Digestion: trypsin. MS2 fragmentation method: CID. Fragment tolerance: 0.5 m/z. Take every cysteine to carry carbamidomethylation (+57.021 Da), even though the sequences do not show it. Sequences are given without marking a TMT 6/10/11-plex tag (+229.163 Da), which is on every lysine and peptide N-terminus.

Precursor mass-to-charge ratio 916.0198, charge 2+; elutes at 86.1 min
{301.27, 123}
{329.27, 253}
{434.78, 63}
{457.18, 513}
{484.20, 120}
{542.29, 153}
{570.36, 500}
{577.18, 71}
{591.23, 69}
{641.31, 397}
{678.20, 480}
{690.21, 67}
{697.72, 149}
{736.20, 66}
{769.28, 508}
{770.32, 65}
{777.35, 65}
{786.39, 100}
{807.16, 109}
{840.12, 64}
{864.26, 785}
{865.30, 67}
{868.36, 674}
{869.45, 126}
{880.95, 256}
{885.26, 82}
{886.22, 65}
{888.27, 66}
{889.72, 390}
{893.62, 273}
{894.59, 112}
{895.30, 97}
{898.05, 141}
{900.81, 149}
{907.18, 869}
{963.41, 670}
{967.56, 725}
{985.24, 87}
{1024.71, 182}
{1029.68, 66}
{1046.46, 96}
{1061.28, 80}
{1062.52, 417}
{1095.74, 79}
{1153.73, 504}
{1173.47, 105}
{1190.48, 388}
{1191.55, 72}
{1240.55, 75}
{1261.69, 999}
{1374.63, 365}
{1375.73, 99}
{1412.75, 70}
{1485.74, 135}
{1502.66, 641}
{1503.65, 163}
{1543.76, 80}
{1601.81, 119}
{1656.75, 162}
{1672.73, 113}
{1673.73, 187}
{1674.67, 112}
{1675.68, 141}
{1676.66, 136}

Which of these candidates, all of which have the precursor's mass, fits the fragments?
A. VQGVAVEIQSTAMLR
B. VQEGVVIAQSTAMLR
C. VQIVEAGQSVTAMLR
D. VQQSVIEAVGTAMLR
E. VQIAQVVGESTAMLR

E fits best.

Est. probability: 0.99
Matched peaks: 301.27 is a1 | 329.27 is b1 | 457.18 is b2 | 542.29 is a3 | 570.36 is b3 | 591.23 is y5 | 641.31 is b4 | 678.20 is y6 | 769.28 is b5 | 770.32 is b5 isotope | 807.16 is y7 | 864.26 is y8 | 865.30 is y8 isotope | 868.36 is b6 | 869.45 is b6 isotope | 907.18 is precursor-H2O++ | 963.41 is y9 | 967.56 is b7 | 1024.71 is b8 | 1062.52 is y10 | 1153.73 is b9 | 1173.47 is y11-NH3 | 1190.48 is y11 | 1191.55 is y11 isotope | 1240.55 is b10 | 1261.69 is y12 | 1374.63 is y13 | 1375.73 is y13 isotope | 1412.75 is b12 | 1485.74 is y14-NH3 | 1502.66 is y14 | 1503.65 is y14 isotope | 1543.76 is b13 | 1656.75 is b14